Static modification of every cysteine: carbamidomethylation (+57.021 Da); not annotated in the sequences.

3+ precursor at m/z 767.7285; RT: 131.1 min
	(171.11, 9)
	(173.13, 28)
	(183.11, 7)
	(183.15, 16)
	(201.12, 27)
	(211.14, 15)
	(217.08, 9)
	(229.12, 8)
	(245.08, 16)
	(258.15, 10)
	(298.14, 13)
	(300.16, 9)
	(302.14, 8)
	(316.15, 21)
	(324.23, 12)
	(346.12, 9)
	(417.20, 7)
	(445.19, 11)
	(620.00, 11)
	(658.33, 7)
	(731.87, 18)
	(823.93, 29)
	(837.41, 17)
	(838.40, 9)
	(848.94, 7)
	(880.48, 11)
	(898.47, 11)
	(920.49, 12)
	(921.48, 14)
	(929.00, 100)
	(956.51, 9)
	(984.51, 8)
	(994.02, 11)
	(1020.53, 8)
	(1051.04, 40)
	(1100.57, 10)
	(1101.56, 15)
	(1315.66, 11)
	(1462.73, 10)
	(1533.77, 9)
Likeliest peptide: VTN[+0.9840]EPILAFSQGSPERDALQK
Match confidence: high, 99%
Formula: C100H161N27O35 | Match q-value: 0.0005 | Taxon: Mus musculus | Precursor neutral mass: 2300.164 Da
Marked peaks: 173.13 -> a2, 183.11 -> b2-H2O, 183.15 -> int PI-CO, 201.12 -> b2, 211.14 -> int PI, 217.08 -> int TN[+0.9840], 245.08 -> int N[+0.9840]E, 258.15 -> y2-NH3, 298.14 -> b3-H2O, 300.16 -> int DAL, 316.15 -> b3, 324.23 -> int PIL, 346.12 -> int TN[+0.9840]E, 417.20 -> a4, 445.19 -> b4, 658.33 -> y12++, 731.87 -> y13++, 823.93 -> y15++, 880.48 -> y16++, 920.49 -> y17-NH3++, 929.00 -> y17++, 984.51 -> y18-H2O++, 1051.04 -> y19++, 1100.57 -> y10, 1101.56 -> y20++, 1315.66 -> y12, 1462.73 -> y13, 1533.77 -> y14

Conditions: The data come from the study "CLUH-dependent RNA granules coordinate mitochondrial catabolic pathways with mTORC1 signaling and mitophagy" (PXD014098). The sample derives from Mus musculus. The study asks how the mRNA-binding protein CLUH organises mitochondrial metabolism in liver cells in response to nutrients. Label-free proteomics compared primary hepatocytes from liver-specific Cluh knockout mice and wild-type littermates, under basal glucose-rich medium and after 2 h of HBSS starvation. Proteins were cut into peptides with trypsin. Fragmentation: HCD; instrument: Q Exactive.